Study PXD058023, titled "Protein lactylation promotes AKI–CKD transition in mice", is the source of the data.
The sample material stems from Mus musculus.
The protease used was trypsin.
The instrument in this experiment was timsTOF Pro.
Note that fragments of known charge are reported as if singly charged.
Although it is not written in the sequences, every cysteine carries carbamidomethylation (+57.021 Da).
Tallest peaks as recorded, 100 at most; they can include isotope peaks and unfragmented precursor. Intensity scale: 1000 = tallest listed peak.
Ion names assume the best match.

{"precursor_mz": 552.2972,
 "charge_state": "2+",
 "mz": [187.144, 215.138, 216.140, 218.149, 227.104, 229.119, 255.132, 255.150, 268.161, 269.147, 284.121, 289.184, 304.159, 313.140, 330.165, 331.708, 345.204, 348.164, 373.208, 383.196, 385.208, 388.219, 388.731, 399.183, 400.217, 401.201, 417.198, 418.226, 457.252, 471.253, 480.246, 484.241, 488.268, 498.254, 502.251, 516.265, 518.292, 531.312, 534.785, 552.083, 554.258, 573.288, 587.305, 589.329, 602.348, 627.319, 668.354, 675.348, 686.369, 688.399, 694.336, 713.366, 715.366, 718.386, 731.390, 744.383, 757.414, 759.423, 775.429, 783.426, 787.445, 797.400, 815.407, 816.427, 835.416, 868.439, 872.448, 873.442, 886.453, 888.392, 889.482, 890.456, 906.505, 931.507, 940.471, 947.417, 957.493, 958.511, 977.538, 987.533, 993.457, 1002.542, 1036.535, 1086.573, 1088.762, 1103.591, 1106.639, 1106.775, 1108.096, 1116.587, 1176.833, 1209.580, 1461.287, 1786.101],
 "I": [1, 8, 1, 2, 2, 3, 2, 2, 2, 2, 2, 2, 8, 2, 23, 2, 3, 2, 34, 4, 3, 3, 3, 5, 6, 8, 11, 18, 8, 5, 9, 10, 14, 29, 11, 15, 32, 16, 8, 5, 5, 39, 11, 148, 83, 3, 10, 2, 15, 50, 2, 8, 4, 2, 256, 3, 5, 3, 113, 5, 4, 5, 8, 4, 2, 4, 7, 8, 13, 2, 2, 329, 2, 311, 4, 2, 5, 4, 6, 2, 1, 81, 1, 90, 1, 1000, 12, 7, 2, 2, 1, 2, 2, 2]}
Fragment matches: y2 = 218.149, y3 = 289.184, y4 = 418.226, y5 = 531.312, y6 = 602.348, y7 = 731.390, y8 = 931.507, y9 = 1002.542, b3 = 373.208, b4 = 502.251, b5 = 573.288, b6 = 686.369, b7 = 815.407, b8 = 886.453, b9 = 957.493, y4-H2O = 400.217, y4-NH3 = 401.201, y8-H2O^2 = 457.252, b4-H2O = 484.241, b6-H2O = 668.354, b7-H2O = 797.400, b8-H2O = 868.439, p = 1103.591, int(ALEA) = 385.208
Likeliest peptide: TAK[Lactyl]EALEAAK
Probability correct: 90%
Mods: lactylation on K3
Chemical formula: C47H82N12O18
Theoretical neutral mass: 1102.5870 Da
Error: -6.5 ppm
Explained intensity: 64%
Backbone bonds with an ion: 9 of 9